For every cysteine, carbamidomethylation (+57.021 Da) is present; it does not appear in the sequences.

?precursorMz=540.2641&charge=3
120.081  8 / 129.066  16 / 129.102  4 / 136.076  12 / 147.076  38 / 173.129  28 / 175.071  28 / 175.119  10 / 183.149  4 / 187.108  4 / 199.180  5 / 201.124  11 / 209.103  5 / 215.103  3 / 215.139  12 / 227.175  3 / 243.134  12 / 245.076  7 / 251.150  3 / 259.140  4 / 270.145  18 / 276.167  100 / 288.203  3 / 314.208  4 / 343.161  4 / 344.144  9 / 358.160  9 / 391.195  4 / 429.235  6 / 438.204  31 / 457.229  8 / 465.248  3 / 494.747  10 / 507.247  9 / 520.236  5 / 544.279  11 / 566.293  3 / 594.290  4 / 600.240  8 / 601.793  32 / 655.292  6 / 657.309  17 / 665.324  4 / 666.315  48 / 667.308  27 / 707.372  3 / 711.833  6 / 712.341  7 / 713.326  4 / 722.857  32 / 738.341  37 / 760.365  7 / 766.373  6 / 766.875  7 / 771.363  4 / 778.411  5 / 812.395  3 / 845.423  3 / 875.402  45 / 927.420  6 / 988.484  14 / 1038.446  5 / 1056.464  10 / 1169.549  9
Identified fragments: [(175.119, "y1"), (276.167, "y2"), (391.195, "y3"), (520.236, "y4"), (667.308, "y5"), (738.341, "y6"), (875.402, "y7"), (438.204, "y7++"), (988.484, "y8"), (494.747, "y8++"), (544.279, "y9++"), (601.793, "y10++"), (666.315, "y11++"), (722.857, "y12++"), (766.373, "y13++"), (175.071, "b2"), (259.140, "y2-NH3"), (657.309, "y11-H2O++"), (270.145, "b3-H2O"), (147.076, "a2"), (173.129, "int(SL-CO)"), (187.108, "int(DV-CO)"), (201.124, "int(SL)"), (209.103, "int(HA)"), (215.103, "int(DV)"), (215.139, "int(LE-CO)"), (243.134, "int(LE)"), (245.076, "int(ED)"), (251.150, "int(IH)"), (344.144, "int(EDV)"), (358.160, "int(LED)"), (457.229, "int(LEDV)"), (465.248, "int(DVIH)"), (120.081, "Imm-F"), (766.875, "y13++ M+1")]
Best candidate: SSLEDVIHAFEDTR (confidence 99%)
PTMs: none; Theoretical neutral mass: 1617.7635 Da; Error: +4.3 ppm; Intensity explained: 80%; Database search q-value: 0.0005; Precursor neutral mass: 1617.770 Da

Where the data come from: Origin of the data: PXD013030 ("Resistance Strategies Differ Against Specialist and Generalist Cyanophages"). Sample conditions: organism: Synechococcus; treatment: cyanophage infection. The digestion used trypsin. Fragment spectra were generated by HCD and measured on Q Exactive.